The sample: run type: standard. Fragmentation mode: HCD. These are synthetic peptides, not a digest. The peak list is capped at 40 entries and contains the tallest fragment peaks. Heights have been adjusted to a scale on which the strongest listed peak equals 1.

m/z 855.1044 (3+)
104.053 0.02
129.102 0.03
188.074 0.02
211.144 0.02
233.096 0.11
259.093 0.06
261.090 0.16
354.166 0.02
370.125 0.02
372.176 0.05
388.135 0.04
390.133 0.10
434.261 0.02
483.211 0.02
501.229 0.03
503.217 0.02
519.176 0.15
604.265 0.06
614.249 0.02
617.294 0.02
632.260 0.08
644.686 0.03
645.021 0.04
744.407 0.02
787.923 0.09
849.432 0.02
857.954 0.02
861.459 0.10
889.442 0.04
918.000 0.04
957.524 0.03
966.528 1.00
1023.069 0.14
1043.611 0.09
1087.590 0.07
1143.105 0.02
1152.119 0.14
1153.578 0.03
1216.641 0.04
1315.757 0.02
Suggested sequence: MEEELPLFSGDSGKPVQATLSSLK (confident)
Calculated monoisotopic mass: 2562.2887 Da | Backbone bonds with an ion: 12 of 23 | Order taken from the database: G10-D11, S12-K14, P15-L20, S21-K24
Annotation: 434.261 -> y4 | 1043.611 -> y10 | 1315.757 -> y13 | 744.407 -> y15++ | 787.923 -> y16++ | 861.459 -> y17++ | 918.000 -> y18++ | 966.528 -> y19++ | 1023.069 -> y20++ | 1087.590 -> y21++ | 1152.119 -> y22++ | 1216.641 -> y23++ | 261.090 -> b2 | 390.133 -> b3 | 519.176 -> b4 | 632.260 -> b5 | 129.102 -> y1-H2O | 957.524 -> y19-H2O++ | 1143.105 -> y22-H2O++ | 614.249 -> b5-H2O | 233.096 -> a2 | 604.265 -> a5 | 849.432 -> precursor-NH3+++ | 211.144 -> internal-LP | 259.093 -> internal-EE | 354.166 -> internal-EEL-H2O | 370.125 -> internal-EEE-H2O | 372.176 -> internal-EEL | 388.135 -> internal-EEE | 617.294 -> internal-PLFSGD | 104.053 -> imm. M